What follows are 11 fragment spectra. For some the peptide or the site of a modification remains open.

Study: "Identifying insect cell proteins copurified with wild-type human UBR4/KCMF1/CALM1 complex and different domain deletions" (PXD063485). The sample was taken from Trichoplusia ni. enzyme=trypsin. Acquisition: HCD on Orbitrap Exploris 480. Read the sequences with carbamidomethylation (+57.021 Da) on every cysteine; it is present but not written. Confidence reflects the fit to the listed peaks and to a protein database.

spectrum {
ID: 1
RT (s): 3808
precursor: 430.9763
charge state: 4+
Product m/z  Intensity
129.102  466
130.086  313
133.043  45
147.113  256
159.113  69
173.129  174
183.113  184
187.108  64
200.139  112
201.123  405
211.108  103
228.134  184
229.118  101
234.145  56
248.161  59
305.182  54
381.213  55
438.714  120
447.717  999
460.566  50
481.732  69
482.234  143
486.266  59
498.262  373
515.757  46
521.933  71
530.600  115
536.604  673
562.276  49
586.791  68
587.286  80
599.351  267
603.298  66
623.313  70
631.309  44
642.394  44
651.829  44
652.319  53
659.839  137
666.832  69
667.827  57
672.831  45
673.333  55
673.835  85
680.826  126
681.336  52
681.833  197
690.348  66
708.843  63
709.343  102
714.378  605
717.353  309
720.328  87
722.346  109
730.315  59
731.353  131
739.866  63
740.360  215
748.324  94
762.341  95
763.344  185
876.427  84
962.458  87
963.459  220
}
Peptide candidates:
#1 IDLTRIDCRLCGTK (0.95)
Formula: C70H125N23O23S2
Backbone bonds with an ion: 8 of 13
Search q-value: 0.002
From protein: Zinc finger protein 260-like (LOC113505447, A0A7E5WSY8)
Position in protein: 290-303
Measured neutral mass: 1719.876 Da
Annotation:
147.113,y1
248.161,y2
305.182,y3
447.717,y7^2+
690.348,y11^2+
460.566,y11^3+
498.262,y12^3+
536.604,y13^3+
229.118,b2
599.351,b5
129.102,y1-H2O
130.086,y1-NH3
438.714,y7-H2O^2+
631.309,y10-NH3^2+
681.336,y11-H2O^2+
681.833,y11-NH3^2+
211.108,b2-H2O
201.123,a2
486.266,internal DLTR
133.043,imm(C(cam))

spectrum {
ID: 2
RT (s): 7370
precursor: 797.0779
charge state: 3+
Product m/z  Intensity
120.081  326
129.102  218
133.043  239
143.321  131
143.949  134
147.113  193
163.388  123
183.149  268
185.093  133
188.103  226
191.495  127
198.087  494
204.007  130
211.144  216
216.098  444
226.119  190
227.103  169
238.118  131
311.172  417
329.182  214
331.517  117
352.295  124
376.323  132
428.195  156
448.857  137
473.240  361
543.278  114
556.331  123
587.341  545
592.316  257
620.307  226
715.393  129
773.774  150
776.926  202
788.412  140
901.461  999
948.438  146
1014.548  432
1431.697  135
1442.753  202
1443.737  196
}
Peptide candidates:
#1 NTIPIFDFPACVIGEQPELTK (0.90)
Formula: C109H169N25O33S
Backbone bonds with an ion: 7 of 20
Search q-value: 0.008
From protein: Striatin-interacting protein 1 (LOC113500551, A0A7E5W910)
Position in protein: 609-629
Measured neutral mass: 2388.212 Da
Annotation:
147.113,y1
587.341,y5
715.393,y6
901.461,y8
1014.548,y9
216.098,b2
329.182,b3
129.102,y1-H2O
198.087,b2-H2O
311.172,b3-H2O
188.103,a2
183.149,internal IP-CO
211.144,internal IP
226.119,internal QP
227.103,internal PE
428.195,internal PACV
473.240,internal PIFD
620.307,internal PIFDF
120.081,imm(F)
133.043,imm(C(cam))

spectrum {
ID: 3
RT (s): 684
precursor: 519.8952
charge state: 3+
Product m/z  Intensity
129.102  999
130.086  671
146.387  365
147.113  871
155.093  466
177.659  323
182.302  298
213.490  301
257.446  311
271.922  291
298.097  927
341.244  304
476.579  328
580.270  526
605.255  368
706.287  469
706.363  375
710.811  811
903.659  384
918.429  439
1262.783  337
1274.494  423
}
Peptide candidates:
#1 HCTGPSPNRSDSDK (0.90)
Formula: C60H96N22O25S
Backbone bonds with an ion: 6 of 13
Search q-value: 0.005
From protein: Titin homolog (LOC113500926, A0A7E5WB68)
Position in protein: 1748-1761
Measured neutral mass: 1556.664 Da
Annotation:
147.113,y1
918.429,y8
580.270,y11^2+
710.811,y13^2+
298.097,b2
605.255,b11^2+
706.287,b13^2+
129.102,y1-H2O
130.086,y1-NH3

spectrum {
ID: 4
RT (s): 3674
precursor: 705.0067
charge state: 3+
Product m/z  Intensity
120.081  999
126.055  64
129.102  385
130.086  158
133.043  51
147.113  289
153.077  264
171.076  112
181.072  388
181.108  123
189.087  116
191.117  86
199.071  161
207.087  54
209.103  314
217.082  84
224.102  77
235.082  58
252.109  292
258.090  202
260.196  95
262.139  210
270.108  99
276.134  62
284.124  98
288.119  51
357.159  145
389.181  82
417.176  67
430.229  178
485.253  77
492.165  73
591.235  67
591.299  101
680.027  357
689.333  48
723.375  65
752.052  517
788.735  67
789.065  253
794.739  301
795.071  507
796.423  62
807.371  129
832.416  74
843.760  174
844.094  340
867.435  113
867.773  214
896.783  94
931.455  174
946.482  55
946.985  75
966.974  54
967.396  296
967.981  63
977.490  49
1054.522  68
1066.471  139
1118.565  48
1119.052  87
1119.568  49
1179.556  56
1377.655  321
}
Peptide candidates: no confident match
Measured neutral mass: 2111.998 Da

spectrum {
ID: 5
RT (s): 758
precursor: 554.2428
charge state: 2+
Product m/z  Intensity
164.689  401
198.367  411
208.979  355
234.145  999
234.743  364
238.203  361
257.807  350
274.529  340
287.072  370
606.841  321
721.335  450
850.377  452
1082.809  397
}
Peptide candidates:
#1 QEESGDVESK (0.90)
Formula: C43H70N12O22
Backbone bonds with an ion: 3 of 9
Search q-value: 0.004
From protein: Uncharacterized protein LOC113494256 (LOC113494256, A0A7E5VJD6)
Position in protein: 179-188
Measured neutral mass: 1106.471 Da
Annotation:
234.145,y2
721.335,y7
850.377,y8

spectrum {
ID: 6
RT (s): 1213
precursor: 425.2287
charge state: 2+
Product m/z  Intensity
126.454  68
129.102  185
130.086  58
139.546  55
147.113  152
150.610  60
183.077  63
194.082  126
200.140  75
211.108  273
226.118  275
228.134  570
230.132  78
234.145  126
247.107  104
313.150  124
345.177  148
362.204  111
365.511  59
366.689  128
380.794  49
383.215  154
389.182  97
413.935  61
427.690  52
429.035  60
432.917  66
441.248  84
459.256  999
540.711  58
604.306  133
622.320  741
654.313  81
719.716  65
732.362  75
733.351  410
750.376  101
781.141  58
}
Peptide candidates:
#1 VQYPQSK (0.98)
Formula: C38H60N10O12
Backbone bonds with an ion: 6 of 6
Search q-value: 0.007
From protein: Dynein heavy chain, cytoplasmic (LOC113503403, A0A7E5WLB6)
Position in protein: 620-626
Measured neutral mass: 848.443 Da
Annotation:
147.113,y1
234.145,y2
362.204,y3
459.256,y4
230.132,y4^2+
622.320,y5
750.376,y6
228.134,b2
129.102,y1-H2O
130.086,y1-NH3
345.177,y3-NH3
441.248,y4-H2O
604.306,y5-H2O
732.362,y6-H2O
733.351,y6-NH3
366.689,y6-H2O^2+
211.108,b2-NH3
200.140,a2
226.118,internal PQ
313.150,internal PQS
389.182,internal QYP

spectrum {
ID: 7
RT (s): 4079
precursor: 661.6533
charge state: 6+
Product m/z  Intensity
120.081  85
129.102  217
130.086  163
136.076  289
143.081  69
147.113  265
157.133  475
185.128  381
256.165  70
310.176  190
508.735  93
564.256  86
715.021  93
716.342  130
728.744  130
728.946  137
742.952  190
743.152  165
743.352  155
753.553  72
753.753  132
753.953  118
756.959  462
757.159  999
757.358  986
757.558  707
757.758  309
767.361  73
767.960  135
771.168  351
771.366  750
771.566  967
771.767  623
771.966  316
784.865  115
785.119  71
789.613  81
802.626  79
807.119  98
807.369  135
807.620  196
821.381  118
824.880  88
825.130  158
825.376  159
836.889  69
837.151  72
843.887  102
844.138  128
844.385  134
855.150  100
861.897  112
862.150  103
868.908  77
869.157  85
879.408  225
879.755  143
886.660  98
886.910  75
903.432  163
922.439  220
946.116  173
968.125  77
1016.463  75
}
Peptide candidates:
#1 LAAAAAERDMHANRSEELRQQLETEQHYCFVYK (0.60)
Measured neutral mass: 3963.876 Da
Annotation:
147.113,y1
310.176,y2
716.342,y5
879.408,y6
1016.463,y7
508.735,y7^2+
185.128,b2
256.165,b3
129.102,y1-H2O
130.086,y1-NH3
564.256,y8-NH3^2+
157.133,a2
120.081,imm(F)
136.076,imm(Y)

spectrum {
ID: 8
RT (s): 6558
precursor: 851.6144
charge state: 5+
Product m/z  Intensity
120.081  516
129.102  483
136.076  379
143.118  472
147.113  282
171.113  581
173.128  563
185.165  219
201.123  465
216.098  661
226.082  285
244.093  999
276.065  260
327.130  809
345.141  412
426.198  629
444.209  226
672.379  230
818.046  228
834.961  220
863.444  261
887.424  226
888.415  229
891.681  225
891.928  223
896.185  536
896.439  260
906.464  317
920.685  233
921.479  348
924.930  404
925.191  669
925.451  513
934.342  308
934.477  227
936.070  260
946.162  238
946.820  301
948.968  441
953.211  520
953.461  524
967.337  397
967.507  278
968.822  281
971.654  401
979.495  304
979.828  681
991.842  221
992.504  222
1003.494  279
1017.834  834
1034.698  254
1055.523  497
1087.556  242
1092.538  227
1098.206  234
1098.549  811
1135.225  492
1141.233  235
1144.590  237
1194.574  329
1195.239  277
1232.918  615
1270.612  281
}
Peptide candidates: no peptide assigned
Measured neutral mass: 4253.036 Da

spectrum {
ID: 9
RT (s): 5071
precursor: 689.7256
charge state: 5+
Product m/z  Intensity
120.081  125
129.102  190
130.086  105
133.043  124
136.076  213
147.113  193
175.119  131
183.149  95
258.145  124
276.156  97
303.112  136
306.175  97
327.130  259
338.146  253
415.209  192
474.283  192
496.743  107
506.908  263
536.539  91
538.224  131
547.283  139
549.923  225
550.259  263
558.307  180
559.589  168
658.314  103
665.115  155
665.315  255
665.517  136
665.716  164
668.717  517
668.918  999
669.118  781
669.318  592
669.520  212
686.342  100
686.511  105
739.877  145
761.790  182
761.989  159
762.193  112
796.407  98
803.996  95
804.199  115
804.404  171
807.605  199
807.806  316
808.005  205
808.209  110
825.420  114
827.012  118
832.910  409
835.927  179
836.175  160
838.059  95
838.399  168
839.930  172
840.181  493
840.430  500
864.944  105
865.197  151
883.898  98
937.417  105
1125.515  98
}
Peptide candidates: no reliable match
Measured neutral mass: 3443.592 Da

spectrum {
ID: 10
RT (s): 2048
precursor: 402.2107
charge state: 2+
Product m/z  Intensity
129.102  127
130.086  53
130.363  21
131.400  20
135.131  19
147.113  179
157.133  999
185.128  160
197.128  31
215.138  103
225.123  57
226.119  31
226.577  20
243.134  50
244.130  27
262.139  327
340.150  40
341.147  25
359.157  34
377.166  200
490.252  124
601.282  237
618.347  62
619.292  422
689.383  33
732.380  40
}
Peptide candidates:
#1 AIELDDK (0.95)
Formula: C34H58N8O14
Backbone bonds with an ion: 6 of 6
Measured neutral mass: 802.407 Da
Annotation:
147.113,y1
262.139,y2
377.166,y3
490.252,y4
619.292,y5
732.380,y6
185.128,b2
129.102,y1-H2O
130.086,y1-NH3
244.130,y2-H2O
359.157,y3-H2O
601.282,y5-H2O
157.133,a2
215.138,internal IE-CO
225.123,internal IE-H2O
243.134,internal IE

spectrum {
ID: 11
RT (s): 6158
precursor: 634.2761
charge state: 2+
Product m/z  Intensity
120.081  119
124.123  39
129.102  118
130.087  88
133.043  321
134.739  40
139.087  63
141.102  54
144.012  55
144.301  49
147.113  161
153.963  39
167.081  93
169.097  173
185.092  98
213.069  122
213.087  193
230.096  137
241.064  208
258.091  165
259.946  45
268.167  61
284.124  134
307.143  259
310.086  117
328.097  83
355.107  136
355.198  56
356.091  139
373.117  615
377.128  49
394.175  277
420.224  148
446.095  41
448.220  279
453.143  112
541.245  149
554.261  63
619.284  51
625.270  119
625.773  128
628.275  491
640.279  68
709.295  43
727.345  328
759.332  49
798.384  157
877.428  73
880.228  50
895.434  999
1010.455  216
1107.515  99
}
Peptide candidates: unidentified
Measured neutral mass: 1266.538 Da